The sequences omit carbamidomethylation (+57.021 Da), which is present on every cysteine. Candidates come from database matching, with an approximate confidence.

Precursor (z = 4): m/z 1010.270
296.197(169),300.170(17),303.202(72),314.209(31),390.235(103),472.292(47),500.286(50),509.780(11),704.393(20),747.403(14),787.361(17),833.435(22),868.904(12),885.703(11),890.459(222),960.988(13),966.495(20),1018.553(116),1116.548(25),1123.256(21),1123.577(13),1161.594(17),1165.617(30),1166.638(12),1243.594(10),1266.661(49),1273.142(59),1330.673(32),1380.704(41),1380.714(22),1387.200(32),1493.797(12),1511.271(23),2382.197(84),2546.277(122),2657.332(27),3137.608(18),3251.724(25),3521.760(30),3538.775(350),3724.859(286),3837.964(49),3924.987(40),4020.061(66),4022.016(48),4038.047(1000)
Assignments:
296.20  b3-H2O+
300.17  LW internal
303.20  y3+
314.21  b3+
390.24  y4+
472.29  a4+
500.29  b4+
509.78  y10++
704.39  y7+
747.40  y14++
787.36  b7+
833.44  y8+
890.46  y9+
1018.55  y10+
1165.62  y11+
1266.66  y12+
1273.14  b23++
1380.71  y13+
1493.80  y14+
2382.20  b22+
3251.72  y30+
3521.76  y33-NH3+
3538.78  y33+
3724.86  y34+
3837.96  y35+
3924.99  y36+
4038.05  precursor+
Best match: LSLWGDDINKIQAGDRISVENGYINTFKGENSISVGK
Conf.: probable, 90%
PTMs: none
Elemental formula: C177H281N49O59
Calculated monoisotopic mass: 4037.0494 Da
Matched intensity: 84%
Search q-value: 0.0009
Organism: Nitrososphaera viennensis
Precursor neutral mass: 4037.051 Da
Order taken from the database: G5-D7, I8-G22, N31-I33, V35-K37

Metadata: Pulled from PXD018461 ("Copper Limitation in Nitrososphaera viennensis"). Source species: Nitrososphaera viennensis EN76. Recorded for this sample: strain: EN76; material: cells; treatment: copper limitation (TETA chelator); time: 13 days; extract: TRIzol protein extract. The sample was digested using trypsin. Instrument of acquisition: Q Exactive Plus. Processing: isotope clusters collapsed and converted to charge 1; other peaks left as measured.